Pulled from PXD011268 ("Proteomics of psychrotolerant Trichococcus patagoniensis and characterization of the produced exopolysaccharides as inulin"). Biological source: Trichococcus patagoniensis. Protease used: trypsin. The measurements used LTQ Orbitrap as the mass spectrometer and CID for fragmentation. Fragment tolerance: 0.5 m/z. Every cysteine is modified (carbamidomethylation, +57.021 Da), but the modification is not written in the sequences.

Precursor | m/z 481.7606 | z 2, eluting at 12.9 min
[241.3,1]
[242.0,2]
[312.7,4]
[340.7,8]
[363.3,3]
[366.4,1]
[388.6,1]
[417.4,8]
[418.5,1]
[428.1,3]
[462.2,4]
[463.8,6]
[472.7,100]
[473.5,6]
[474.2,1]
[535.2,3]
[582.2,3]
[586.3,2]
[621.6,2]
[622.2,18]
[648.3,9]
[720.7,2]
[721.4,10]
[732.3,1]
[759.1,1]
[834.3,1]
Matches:
* GALVSTETGK (0.90)
Modifications: none
Monoisotopic mass: 961.5080 Da
Error: -1.4 ppm
Matched intensity: 71%
Bonds covered: 4 of 9
Protein match: Large ribosomal subunit assembly factor BipA (bipA, A0A2T5IRC9)
Position in protein: 490-499
Taxon: Trichococcus patagoniensis
Stretches of unproven order: G1-A2, T6-K10
Assignments: [(242.0, "b3"), (417.4, "y8²⁺"), (428.1, "b5"), (472.7, "precursor-H2O²⁺"), (535.2, "y5"), (622.2, "y6"), (721.4, "y7")]